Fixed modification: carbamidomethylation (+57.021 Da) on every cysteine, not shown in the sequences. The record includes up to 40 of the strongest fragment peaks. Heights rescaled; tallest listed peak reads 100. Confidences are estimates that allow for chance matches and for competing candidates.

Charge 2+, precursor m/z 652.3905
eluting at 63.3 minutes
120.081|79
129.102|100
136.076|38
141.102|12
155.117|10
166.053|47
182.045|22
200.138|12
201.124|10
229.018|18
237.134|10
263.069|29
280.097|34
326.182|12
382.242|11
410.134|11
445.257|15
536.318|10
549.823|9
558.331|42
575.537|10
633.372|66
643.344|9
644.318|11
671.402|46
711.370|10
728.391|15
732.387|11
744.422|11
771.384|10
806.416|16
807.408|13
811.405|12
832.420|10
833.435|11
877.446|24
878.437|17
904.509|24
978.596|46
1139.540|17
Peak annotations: 326.182 is y3 +HVA, 536.318 is y5 +PL, 633.372 is y6 +P, 904.509 is y9 +ASL, 200.138 is b2 +KA, 558.331 is b6, 671.402 is b7 +L, 978.596 is b10 +PPL, 382.242 is b4-H2O, 549.823 is b11-NH3(2+), 445.257 is int PPLH
Putative IDs:
  KASLASLPPLHVA (0.99)
Calculated monoisotopic mass: 1302.7660 Da; Precursor mass error: +0.4 ppm; Explained intensity: 32%; Backbone bonds with an ion: 6 of 12; Protein match: Dynactin subunit 1 (DCTN1, Q14203); Protein positions: 1120-1132

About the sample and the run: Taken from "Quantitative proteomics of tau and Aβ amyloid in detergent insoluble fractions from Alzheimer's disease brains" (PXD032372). The biological material was derived from Homo sapiens. Recorded for this sample: material: frontal cortex; clinical group: Alzheimer's disease. Protease: Lys-N. For these measurements the instrument was Orbitrap Eclipse and fragmentation was done by HCD.